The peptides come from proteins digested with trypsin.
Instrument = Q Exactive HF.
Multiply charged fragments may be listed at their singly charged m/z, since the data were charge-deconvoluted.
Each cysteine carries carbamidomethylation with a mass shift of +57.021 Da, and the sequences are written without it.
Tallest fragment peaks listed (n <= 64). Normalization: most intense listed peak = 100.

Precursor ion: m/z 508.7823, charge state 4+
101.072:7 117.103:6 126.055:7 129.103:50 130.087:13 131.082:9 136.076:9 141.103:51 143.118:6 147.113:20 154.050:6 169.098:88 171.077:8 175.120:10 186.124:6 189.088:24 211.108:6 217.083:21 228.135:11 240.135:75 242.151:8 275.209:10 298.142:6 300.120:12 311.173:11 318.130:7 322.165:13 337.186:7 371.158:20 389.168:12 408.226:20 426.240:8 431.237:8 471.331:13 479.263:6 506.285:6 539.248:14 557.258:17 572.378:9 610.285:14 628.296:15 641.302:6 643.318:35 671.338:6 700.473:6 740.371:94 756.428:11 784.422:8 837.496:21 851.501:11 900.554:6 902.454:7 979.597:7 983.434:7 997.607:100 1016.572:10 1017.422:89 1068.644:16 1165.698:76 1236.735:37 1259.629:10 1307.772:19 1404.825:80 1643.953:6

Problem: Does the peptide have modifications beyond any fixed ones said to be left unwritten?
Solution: No reportable modification.

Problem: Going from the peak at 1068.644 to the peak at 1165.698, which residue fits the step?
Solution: Gap of 97.054 observed, consistent with residue mass 97.053 for proline (P).

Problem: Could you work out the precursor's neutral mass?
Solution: First m/z − 1.00728, then × 4: 2031.100 Da.

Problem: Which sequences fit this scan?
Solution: SETAPAAPAAPAPAEKTPVKK - 0.99

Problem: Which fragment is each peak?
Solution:
129.103	y_1-H2O
130.087	y_1-NH3
141.103	int. AP-CO
147.113	y_1
169.098	int. AP
189.088	a_2
217.083	b_2
240.135	int. APA
275.209	y_2
298.142	int. PAE
300.120	b_3-H2O
311.173	int. APAA
318.130	b_3
337.186	int. PAAP
371.158	b_4-H2O
389.168	b_4
408.226	int. PAAPA
471.331	y_4
479.263	int. PAAPAA
539.248	b_6-H2O
557.258	b_6
572.378	y_5
610.285	b_7-H2O
628.296	b_7
700.473	y_6
900.554	y_8
979.597	y_9-H2O
997.607	y_9
1068.644	y_10
1165.698	y_11
1236.735	y_12
1307.772	y_13
1404.825	y_14
1643.953	y_17

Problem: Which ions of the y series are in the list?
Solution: y1, y2, y4, y5, y6, y8, y9, y10, y11, y12, y13, y14 and y17.

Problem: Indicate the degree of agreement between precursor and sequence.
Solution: A theoretical m/z of 508.7823 puts the error at 0.0 ppm.

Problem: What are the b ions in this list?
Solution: b2, b3, b4, b6 and b7.

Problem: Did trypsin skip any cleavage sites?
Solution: Number missed: 2, directly after K16 and K20.